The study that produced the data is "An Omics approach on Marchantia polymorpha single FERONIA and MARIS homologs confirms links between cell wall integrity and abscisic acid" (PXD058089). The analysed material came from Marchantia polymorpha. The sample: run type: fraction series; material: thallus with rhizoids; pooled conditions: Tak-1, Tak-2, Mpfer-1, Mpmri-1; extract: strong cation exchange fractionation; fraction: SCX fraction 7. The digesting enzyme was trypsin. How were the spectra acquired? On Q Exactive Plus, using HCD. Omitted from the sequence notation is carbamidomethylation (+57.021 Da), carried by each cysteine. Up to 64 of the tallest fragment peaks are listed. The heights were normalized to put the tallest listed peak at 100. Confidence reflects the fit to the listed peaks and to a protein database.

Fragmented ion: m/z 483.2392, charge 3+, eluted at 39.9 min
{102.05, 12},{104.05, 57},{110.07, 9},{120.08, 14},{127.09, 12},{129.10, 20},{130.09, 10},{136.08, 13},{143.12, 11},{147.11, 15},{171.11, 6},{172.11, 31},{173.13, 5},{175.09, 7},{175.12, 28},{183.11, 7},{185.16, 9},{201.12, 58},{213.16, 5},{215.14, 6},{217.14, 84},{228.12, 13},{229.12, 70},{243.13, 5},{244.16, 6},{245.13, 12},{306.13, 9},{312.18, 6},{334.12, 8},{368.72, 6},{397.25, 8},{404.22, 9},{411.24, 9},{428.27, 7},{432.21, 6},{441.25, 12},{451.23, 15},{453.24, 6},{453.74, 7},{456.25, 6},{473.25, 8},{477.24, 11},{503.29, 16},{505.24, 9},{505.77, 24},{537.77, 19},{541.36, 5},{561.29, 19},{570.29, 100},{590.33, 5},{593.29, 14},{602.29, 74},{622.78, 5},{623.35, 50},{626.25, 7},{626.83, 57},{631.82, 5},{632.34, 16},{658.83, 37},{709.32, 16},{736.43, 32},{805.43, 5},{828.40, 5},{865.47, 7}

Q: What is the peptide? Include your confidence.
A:
1. MLEEM[Oxidation]QEIPRR: confident, 99%

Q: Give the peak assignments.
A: 102.05 [E immonium], 104.05 [M immonium], 175.12 [y1], 217.14 [a2], 245.13 [b2], 411.24 [y3-NH3], 428.27 [y3], 441.25 [y7-CH4SO++], 473.25 [y7++], 505.77 [y8-CH4SO++], 537.77 [y8++], 541.36 [y4], 570.29 [y9-CH4SO++], 593.29 [y9-H2O++], 602.29 [y9++], 626.83 [y10-CH4SO++], 658.83 [y10++]

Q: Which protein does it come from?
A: Cyanate hydratase (CYN, A0A176VHU2), residues 67 to 77.

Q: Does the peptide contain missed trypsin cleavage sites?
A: Cleavage was missed after R10, for a total of 1.